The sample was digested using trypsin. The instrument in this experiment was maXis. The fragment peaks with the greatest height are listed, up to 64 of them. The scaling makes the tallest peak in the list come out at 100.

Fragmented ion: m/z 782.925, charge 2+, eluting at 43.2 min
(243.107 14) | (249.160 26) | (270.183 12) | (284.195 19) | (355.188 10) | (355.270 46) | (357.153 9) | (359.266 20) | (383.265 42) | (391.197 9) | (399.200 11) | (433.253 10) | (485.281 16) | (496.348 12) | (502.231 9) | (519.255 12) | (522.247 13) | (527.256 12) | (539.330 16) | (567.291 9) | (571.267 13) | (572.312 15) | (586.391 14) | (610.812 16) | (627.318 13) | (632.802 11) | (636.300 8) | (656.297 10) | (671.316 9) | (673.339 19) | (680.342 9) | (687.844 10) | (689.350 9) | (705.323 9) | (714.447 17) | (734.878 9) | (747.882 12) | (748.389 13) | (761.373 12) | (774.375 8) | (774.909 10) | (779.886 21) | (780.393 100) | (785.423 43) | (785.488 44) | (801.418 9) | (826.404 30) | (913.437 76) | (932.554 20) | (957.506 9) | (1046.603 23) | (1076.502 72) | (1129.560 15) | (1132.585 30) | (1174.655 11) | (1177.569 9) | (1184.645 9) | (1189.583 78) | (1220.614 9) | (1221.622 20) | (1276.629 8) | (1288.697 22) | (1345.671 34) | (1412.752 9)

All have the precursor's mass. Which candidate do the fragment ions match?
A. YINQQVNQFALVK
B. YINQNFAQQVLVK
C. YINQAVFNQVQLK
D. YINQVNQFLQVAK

Pick B, YINQNFAQQVLVK. The counts of b and y ions that match are 6 for A, 10 for B, 6 for C and 5 for D.

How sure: 99%
Annotation: 785.488 y7, 249.160 a2, 1046.603 y9, 1288.697 y11, 932.554 y8, 359.266 y3, 714.447 y6, 586.391 y5, 519.255 b4, 1174.655 y10, 391.197 b3, 357.153 int(NQN), 502.231 b4-17